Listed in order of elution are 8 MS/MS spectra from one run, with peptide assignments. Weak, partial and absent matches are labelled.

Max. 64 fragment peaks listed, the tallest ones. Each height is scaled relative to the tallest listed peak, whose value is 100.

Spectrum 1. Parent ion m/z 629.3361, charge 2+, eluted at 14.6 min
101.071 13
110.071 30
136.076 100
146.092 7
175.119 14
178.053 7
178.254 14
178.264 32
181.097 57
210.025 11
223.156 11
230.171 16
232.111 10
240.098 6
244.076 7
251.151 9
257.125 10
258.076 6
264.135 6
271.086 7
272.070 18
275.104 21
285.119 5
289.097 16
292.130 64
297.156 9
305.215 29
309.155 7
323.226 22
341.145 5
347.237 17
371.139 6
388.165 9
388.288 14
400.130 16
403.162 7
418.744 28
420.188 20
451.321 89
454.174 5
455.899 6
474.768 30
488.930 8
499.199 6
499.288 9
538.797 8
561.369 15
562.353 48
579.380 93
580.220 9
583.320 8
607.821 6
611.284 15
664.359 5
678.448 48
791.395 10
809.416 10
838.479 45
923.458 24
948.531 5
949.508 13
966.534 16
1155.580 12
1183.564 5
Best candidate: YQQC(cam)VQK(tmtpro)
Estimated probability: 99%
From protein: TP53-regulated inhibitor of apoptosis 1 (Triap1, Q9D8Z2) | Position in protein: 44-50 | Observed mass: 1256.658 Da
What each peak is:
136.076: imm(Y)
579.380: y2
451.321: y1
292.130: b2
562.353: y2-NH3
678.448: y3
838.479: y4
305.215: cleaved tag
275.104: b2-NH3
420.188: b3
966.534: y5
289.097: int. QC(cam)
561.369: y2-H2O
949.508: y5-NH3
101.071: imm(Q)
257.125: int. QQ
388.165: int. QC(cam)V
580.220: b4
403.162: b3-NH3
264.135: a2

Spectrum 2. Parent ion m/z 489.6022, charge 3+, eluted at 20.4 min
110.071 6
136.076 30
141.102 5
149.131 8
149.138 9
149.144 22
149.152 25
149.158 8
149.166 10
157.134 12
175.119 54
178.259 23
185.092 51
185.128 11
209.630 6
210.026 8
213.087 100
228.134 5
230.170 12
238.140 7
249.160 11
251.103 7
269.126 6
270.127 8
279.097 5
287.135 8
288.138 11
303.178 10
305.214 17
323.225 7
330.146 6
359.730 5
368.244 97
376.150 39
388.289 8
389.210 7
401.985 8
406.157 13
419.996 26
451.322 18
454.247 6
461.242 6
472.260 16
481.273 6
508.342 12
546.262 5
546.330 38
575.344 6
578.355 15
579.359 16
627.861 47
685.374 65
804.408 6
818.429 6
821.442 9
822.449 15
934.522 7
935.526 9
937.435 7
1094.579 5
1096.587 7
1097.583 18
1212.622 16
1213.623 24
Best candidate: PDYLGADQRK(tmtpro)
Estimated probability: 99%
From protein: 26S proteasome regulatory subunit 7 (Psmc2, P46471) | Position in protein: 2-11 | Observed mass: 1465.785 Da
What each peak is:
213.087: b2
368.244: y3^2
685.374: y9^2
185.092: a2
627.861: y8^2
376.150: b3
546.330: y7^2
136.076: imm(Y)
451.322: y1
305.214: cleaved tag
251.103: int. DY-CO
481.273: y6-NH3^2
359.730: y3-NH3^2
546.262: b5
279.097: int. DY

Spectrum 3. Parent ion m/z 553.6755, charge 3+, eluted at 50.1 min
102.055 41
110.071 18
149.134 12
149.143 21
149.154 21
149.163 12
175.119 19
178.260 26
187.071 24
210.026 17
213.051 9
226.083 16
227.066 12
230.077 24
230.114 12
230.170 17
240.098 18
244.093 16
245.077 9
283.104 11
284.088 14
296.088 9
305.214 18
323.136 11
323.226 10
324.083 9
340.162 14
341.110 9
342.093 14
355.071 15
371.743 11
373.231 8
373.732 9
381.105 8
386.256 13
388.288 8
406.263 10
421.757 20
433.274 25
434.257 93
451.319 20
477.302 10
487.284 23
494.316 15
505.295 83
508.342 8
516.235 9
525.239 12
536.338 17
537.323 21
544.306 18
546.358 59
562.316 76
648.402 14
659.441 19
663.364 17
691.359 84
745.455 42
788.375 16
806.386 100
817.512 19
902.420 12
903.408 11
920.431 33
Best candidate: (tmtpro)-GAILTGPPGT(-h2o)GK(tmtpro)
Estimated probability: 85%
From protein: Mitochondrial inner membrane m-AAA protease component AFG3L2 (Afg3l2, Q8JZQ2) | Position in protein: 342-353 | Observed mass: 1658.005 Da
What each peak is:
546.358: b3
745.455: y5
433.274: b2
421.757: y6^2
451.319: y1
817.512: b6
659.441: b4
305.214: cleaved tag
648.402: y4
373.231: y5^2
508.342: y2

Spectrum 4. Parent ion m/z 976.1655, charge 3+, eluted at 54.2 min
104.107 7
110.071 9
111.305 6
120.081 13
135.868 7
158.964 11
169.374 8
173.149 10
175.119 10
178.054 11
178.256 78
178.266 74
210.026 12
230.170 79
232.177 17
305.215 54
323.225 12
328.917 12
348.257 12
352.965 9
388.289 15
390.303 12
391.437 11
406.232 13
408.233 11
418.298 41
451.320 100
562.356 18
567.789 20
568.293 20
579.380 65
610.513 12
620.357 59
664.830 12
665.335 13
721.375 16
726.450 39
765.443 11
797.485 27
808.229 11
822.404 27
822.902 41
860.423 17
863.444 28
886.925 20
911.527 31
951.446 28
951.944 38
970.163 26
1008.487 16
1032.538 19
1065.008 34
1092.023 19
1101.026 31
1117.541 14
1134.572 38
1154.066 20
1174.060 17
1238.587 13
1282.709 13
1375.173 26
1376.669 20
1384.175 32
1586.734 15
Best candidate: (tmtpro)-LSDQDRDHGLSDEELNAFQK(tmtpro) isolated at M+1
Estimated probability: 65%
Observed mass: 2925.475 Da (M+1 peak)
What each peak is:
451.320: y1
579.380: y2
620.357: b3
305.215: cleaved tag
822.902: b12^2 M+1
418.298: b1
726.450: y3
951.944: b14^2 M+1
1134.572: b7
1065.008: b16^2
911.527: y5
951.446: b14^2
863.444: b5
822.404: b12^2
797.485: y4
970.163: parent-NH3^3
568.293: b7^2 M+1
886.925: b13^2
567.789: b7^2
1092.023: b17-NH3^2
562.356: y2-NH3
1174.060: b18^2
721.375: b10^2
1117.541: b7-NH3
1282.709: y8
665.335: b9^2 M+1
120.081: imm(F)
664.830: b9^2
390.303: a1
110.071: imm(H)

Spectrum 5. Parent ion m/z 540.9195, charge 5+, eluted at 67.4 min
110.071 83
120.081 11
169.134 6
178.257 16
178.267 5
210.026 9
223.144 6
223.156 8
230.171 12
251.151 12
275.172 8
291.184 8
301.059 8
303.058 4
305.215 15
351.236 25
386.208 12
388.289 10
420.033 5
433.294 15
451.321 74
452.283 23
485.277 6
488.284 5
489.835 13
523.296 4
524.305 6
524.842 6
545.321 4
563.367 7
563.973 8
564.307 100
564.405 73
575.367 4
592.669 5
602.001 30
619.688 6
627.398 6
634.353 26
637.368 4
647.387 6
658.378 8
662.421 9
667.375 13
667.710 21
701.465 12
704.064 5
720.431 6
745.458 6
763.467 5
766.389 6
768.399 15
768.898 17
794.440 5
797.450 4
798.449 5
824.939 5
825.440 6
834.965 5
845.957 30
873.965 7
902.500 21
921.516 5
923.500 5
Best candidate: (tmtpro)-QK(tmtpro)LFQADNDLPVHLK(tmtpro), carrying a sodium ion in place of a proton (+21.982 Da) at an undetermined site
Estimated probability: 90%
From protein: Cytochrome c oxidase subunit 7A1, mitochondrial (Cox7a1, P56392) | Position in protein: 30-44 | Observed mass: 2699.561 Da
What each peak is:
110.071: imm(H)
451.321: y1
564.405: y2
845.957: b9^2
351.236: y3^2
902.500: b10^2
433.294: b2^2
305.215: cleaved tag
489.835: b3^2
701.465: y3
251.151: int. HL
120.081: imm(F)
223.156: int. HL-CO
563.367: b4^2
720.431: b7^2
627.398: b5^2

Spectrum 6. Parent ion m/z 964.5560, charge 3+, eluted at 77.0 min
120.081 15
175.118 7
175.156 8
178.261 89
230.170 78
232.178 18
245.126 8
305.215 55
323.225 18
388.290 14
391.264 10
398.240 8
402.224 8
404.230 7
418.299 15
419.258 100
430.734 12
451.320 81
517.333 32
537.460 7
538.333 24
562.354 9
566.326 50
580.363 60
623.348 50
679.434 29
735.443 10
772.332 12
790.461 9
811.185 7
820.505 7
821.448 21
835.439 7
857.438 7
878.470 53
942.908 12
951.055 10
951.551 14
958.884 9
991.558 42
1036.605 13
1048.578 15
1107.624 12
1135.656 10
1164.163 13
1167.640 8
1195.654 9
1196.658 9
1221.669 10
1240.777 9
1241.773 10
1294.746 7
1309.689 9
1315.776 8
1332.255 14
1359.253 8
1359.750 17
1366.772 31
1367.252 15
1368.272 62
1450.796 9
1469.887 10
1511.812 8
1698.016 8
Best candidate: (tmtpro)-NFGPTGIGFGGLTQQ(deam)VEK(tmtpro)K(tmtpro)
Estimated probability: 80%
Lower-ranked matches: (tmtpro)-NFGPTGIGFGGLTQQ(deam)VK(tmtpro)EK(tmtpro) (5%); (tmtpro)-NFGPTGIGFGGLTQ(deam)QVEK(tmtpro)K(tmtpro) (5%)
From protein: Cysteine and glycine-rich protein 3 (Csrp3, P50462) | Position in protein: 175-193 | Observed mass: 2890.646 Da
What each peak is (first sequence):
419.258: b1
451.320: y1
305.215: cleaved tag
878.470: b6
566.326: b2
623.348: b3
991.558: b7
538.333: a2
821.448: b5
120.081: imm(F)
1048.578: b8
951.551: y12^2 M+1
735.443: y7^2
951.055: y12^2
1241.773: y5 M+1
391.264: a1
1469.887: y7
790.461: int. Q(deam)VEK(tmtpro)
1196.658: b9 M+1
1309.689: b11
958.884: parent-NH3^3
1195.654: b9
1240.777: y5
820.505: y9^2

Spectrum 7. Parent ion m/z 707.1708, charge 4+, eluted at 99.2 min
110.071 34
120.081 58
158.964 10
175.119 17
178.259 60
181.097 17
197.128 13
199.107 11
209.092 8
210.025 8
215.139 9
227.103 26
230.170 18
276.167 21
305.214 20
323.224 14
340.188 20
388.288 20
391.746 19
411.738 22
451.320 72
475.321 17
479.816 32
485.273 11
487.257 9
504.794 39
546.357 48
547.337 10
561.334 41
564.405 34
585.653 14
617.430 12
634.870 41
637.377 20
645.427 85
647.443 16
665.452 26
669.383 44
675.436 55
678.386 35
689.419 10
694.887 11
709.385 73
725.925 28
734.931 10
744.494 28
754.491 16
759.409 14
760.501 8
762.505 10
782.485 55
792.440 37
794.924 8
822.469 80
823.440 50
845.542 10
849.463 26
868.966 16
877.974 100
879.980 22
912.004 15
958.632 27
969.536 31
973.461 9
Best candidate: no peptide assigned
Observed mass: 2824.654 Da

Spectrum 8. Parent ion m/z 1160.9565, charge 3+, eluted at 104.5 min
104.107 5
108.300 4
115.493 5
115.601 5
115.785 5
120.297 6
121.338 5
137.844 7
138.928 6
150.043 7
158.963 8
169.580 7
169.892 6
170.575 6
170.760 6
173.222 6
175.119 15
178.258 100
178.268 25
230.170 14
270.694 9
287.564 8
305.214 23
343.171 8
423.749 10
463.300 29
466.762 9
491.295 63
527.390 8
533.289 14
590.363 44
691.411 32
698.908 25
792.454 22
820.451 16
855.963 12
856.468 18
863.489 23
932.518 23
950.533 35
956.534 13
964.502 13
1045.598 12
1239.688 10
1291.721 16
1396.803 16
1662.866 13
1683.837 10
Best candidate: (tmtpro)-WVTTASLLDYDTVAGADK(tmtpro)FGNIC(cam)VVR isolated at M+1
Estimated probability: 99%
From protein: Splicing factor 3B subunit 3 (Sf3b3, Q921M3) | Position in protein: 1032-1057 | Observed mass: 3479.848 Da (M+1 peak)
What each peak is:
491.295: b1
590.363: b2
950.533: b6
691.411: b3
463.300: a1
698.908: y9^2
932.518: b6-H2O
863.489: b5
305.214: cleaved tag
792.454: b4
856.468: y13^2 M+1
1396.803: y9
820.451: y12^2
1291.721: b9
175.119: y1
533.289: y4
964.502: y8
1045.598: b7-H2O
855.963: y13^2

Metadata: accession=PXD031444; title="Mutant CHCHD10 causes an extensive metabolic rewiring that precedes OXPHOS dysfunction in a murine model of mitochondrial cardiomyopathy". The material is from Mus musculus. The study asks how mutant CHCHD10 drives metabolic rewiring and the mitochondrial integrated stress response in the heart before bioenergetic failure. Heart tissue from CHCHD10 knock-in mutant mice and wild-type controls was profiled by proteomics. Digestion protease: trypsin. Spectra from Orbitrap Fusion Lumos, fragmentation method HCD.